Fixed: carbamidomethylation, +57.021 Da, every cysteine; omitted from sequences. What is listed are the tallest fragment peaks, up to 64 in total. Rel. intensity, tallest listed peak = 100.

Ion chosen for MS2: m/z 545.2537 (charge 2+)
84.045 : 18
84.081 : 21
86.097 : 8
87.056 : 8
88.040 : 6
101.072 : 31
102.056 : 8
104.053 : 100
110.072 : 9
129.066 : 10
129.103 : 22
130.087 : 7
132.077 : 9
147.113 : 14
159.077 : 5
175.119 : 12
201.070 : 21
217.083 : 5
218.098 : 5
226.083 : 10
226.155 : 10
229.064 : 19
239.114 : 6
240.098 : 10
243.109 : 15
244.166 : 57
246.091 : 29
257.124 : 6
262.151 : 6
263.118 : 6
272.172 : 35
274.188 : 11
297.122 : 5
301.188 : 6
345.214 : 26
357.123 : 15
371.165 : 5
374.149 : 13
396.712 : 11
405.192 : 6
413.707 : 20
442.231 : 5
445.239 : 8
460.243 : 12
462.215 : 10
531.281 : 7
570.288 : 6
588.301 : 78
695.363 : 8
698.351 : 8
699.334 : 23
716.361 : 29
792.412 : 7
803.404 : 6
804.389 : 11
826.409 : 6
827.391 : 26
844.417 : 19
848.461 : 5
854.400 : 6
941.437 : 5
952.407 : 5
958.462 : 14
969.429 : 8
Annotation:
  147.113 y1 +K
  244.166 y2 +P
  345.214 y3 +T
  460.243 y4 +D
  531.281 y5 +A
  588.301 y6 +G
  716.361 y7 +Q
  844.417 y8 +Q
  958.462 y9 +N
  246.091 b2 +MN
  374.149 b3 +Q
  129.103 y1-H2O
  130.087 y1-NH3
  226.155 y2-H2O
  442.231 y4-H2O
  570.288 y6-H2O
  698.351 y7-H2O
  699.334 y7-NH3
  826.409 y8-H2O
  827.391 y8-NH3
  413.707 y8-H2O²⁺
  941.437 y9-NH3
  229.064 b2-NH3
  357.123 b3-NH3
  218.098 a2
  129.066 internal GA
  217.083 internal DT
  243.109 internal NQ
  257.124 internal QQ
  371.165 internal NQQ
  84.045 Imm-Q-NH3
  84.081 Imm-K-NH3
  87.056 Imm-N
  88.040 Imm-D
  101.072 Imm-Q
  104.053 Imm-M
First choice: MNQQGADTPK
Posterior probability: 0.99
Mods: none; Chemical formula: C43H72N14O17S; Theoretical neutral mass: 1088.4921 Da; Precursor mass error: +0.7 ppm; Matched intensity: 73%; Bonds covered: 9 of 9; From protein: SEC14-like protein 2 (Sec14l2, Q99J08); Taxon: Mus musculus

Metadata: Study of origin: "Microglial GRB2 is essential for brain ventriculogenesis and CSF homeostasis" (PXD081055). The analysed material came from Mus musculus. Peptides were generated by digestion with trypsin. Instrument = Q Exactive Plus; fragmentation = HCD.